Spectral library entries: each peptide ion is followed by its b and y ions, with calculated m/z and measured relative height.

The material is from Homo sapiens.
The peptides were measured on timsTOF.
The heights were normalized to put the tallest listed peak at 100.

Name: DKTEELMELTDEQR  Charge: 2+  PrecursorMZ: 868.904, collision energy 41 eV
"244.129","57" (b2)
"303.178","75" (y2)
"345.177","28" (b3)
"432.220","45" (y3)
"474.219","68" (b4)
"547.247","100" (y4)
"603.262","58" (b5)
"648.295","8" (y5)
"716.346","42" (b6)
"761.379","49" (y6)
"847.387","29" (b7)
"890.421","27" (y7)
"976.429","27" (b8)
"1021.462","53" (y8)
"1134.546","48" (y9)

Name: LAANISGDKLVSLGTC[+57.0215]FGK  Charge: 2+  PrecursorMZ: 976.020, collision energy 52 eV
"204.134","56" (y2)
"351.203","56" (y3)
"370.208","61" (b4)
"483.293","43" (b5)
"570.325","72" (b6)
"612.281","40" (y5)
"627.346","49" (b7)
"669.302","73" (y6)
"782.387","39" (y7)
"869.419","22" (y8)
"870.468","50" (b9)
"968.487","24" (y9)
"1082.620","100" (b11)
"1169.652","88" (b12)
"1468.746","40" (y14)

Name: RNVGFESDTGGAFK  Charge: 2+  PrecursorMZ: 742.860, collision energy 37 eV
"294.181","78" (y2)
"365.218","100" (y3)
"479.261","94" (y5)
"574.310","80" (b5)
"580.309","78" (y6)
"695.336","43" (y7)
"703.352","80" (b6)
"790.384","14" (b7)
"905.411","59" (b8)
"1120.502","40" (b11)
"1191.539","42" (b12)

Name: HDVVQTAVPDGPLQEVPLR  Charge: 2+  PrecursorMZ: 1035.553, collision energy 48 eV
"385.256","43" (y3)
"451.230","55" (b4)
"484.324","48" (y4)
"579.289","53" (b5)
"613.367","37" (y5)
"680.336","60" (b6)
"741.425","37" (y6)
"751.373","59" (b7)
"850.442","100" (b8)
"1008.584","65" (y9)
"1062.521","17" (b10)
"1123.611","15" (y10)
"1220.663","88" (y11)

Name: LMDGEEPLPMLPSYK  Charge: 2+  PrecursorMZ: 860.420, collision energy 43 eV
"245.132","38" (b2)
"360.159","34" (b3)
"417.180","69" (b4)
"494.261","100" (y4)
"546.223","40" (b5)
"607.345","37" (y5)
"675.265","21" (b6)
"738.385","25" (y6)
"772.318","41" (b7)
"835.438","66" (y7)
"885.402","37" (b8)
"948.522","16" (y8)
"982.455","20" (b9)
"1045.575","31" (y9)
"1174.618","28" (y10)
"1226.580","40" (b11)
"1303.660","13" (y11)

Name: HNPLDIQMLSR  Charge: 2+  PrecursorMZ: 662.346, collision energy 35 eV
"252.109","33" (b2)
"375.235","51" (y3)
"506.276","77" (y4)
"577.273","45" (b5)
"634.334","57" (y5)
"747.418","41" (y6)
"818.416","43" (b7)
"1072.582","100" (y9)
"1186.625","16" (y10)

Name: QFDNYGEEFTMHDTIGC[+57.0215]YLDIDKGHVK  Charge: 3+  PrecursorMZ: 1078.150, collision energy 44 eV
"505.204","43" (b4)
"568.357","61" (y5)
"668.267","34" (b5)
"683.383","16" (y6)
"702.851","100" (y12++)
"809.917","49" (y14++)
"858.336","47" (b14++)
"983.374","48" (b8)
"1023.404","16" (b17++)
"1024.579","48" (y9)
"1125.538","52" (y19++)
"1187.642","43" (y10)
"1190.059","23" (y20++)
"1254.580","43" (y21++)
"1283.091","56" (y22++)
"1421.644","8" (y24++)
"1543.668","44" (b26++)

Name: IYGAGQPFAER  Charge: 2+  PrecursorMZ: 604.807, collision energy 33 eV
"277.155","42" (b2)
"334.176","75" (b3)
"522.267","66" (y4)
"590.293","100" (b6)
"619.320","90" (y5)
"804.400","46" (y7)
"932.458","62" (y9)
"1095.522","75" (y10)

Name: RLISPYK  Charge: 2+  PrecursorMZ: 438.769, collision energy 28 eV
"310.176","32" (y2)
"383.277","63" (b3)
"407.229","22" (y3)
"470.309","100" (b4)
"494.261","10" (y4)
"567.361","20" (b5)
"607.345","8" (y5)
"720.429","20" (y6)
"730.425","50" (b6)

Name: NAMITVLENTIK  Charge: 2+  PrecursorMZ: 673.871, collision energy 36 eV
"317.128","36" (b3)
"430.212","97" (b4)
"475.287","84" (y4)
"531.260","81" (b5)
"604.330","90" (y5)
"717.414","50" (y6)
"816.483","100" (y7)
"917.530","95" (y8)
"1030.614","95" (y9)
"1161.655","41" (y10)